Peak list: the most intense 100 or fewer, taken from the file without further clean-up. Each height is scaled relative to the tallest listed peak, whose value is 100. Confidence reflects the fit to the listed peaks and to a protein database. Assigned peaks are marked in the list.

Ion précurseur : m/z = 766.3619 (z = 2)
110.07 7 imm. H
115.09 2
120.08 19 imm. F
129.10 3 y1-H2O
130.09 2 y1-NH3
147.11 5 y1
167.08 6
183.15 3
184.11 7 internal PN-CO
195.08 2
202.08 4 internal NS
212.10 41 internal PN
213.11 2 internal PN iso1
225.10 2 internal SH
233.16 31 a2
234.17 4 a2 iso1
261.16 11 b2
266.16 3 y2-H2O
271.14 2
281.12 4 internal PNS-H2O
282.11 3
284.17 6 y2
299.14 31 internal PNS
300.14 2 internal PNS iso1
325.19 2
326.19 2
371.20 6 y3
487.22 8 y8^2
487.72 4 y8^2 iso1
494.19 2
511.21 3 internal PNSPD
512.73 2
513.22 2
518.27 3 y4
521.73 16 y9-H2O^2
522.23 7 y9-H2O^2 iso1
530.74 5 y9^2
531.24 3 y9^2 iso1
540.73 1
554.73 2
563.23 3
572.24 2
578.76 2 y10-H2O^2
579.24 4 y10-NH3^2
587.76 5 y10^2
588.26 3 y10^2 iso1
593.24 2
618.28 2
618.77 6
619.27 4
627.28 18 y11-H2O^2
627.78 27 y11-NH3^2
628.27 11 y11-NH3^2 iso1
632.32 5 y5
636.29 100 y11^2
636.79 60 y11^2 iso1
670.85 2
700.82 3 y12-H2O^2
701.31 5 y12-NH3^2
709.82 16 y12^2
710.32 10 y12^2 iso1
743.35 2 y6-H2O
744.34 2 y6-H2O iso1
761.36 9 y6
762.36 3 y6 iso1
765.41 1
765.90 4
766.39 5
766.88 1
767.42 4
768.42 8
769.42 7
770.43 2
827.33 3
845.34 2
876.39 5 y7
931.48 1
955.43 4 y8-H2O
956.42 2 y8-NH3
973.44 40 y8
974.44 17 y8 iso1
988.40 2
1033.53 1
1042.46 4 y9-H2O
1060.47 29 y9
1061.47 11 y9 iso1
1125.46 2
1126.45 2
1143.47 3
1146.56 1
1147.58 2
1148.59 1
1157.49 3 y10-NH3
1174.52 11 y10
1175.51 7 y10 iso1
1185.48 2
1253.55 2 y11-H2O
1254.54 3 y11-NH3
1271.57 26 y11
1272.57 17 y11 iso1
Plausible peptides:
1. IFPNSPDENFSHK (0.99)
Mods: none; Elemental formula: C69H98N18O22; Precursor mass error: -0.7 ppm; Share of listed intensity explained: 87%; Bonds covered: 12 of 12; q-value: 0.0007; Protein: Large ribosomal subunit protein uL4 (rplD, Q2SU28); Measured neutral mass: 1530.709 Da; Order taken from the database: none

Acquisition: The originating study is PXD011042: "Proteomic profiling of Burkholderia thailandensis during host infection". Organisms in this study: Homo sapiens and Burkholderia thailandensis. The sample: extract: total lysate (input); fraction: gel band 9. The protease here was trypsin. Data acquired on Q Exactive.